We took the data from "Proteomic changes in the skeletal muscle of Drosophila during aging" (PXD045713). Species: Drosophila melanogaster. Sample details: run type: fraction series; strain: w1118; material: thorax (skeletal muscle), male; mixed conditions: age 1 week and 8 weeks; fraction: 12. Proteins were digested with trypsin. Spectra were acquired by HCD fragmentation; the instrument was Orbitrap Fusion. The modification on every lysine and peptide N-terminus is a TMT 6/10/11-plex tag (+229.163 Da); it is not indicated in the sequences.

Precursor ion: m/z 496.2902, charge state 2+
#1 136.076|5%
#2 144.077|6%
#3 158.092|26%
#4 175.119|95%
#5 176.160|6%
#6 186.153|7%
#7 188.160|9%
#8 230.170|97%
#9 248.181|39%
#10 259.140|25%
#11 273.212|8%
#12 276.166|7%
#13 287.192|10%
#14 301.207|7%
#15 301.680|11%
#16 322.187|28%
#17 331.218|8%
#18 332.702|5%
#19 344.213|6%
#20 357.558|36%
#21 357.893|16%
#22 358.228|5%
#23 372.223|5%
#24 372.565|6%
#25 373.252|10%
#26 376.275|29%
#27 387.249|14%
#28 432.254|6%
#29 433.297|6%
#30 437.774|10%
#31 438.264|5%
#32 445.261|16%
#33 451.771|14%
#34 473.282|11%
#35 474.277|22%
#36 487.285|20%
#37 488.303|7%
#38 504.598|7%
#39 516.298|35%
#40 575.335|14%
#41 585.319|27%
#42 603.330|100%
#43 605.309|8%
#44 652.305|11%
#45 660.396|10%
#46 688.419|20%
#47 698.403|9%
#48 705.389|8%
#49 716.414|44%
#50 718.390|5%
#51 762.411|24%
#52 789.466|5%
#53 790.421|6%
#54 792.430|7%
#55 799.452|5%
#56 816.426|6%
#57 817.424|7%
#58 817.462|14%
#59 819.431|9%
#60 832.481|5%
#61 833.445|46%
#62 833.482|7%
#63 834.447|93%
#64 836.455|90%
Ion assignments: 175.119 is y1 | 276.166 is y2 | 705.389 is y7 | 287.192 is b1 | 344.213 is b2 | 445.261 is b3 | 516.298 is b4 | 603.330 is b5 | 716.414 is b6 | 817.462 is b7 | 158.092 is y1-NH3 | 259.140 is y2-NH3 | 372.223 is y3-NH3 | 585.319 is b5-H2O | 698.403 is b6-H2O | 799.452 is b7-H2O | 488.303 is a4 | 575.335 is a5 | 688.419 is a6 | 789.466 is a7 | 487.285 is parent-H2O²⁺ | 230.170 is intact tag
First choice: GGTASLTR (almost certain)
Theoretical neutral mass: 990.5661 Da; Precursor error: -0.3 ppm; Bond coverage: 7 of 7; Taxon: Drosophila melanogaster; Measured neutral mass: 990.566 Da; Order not shown by the fragments: none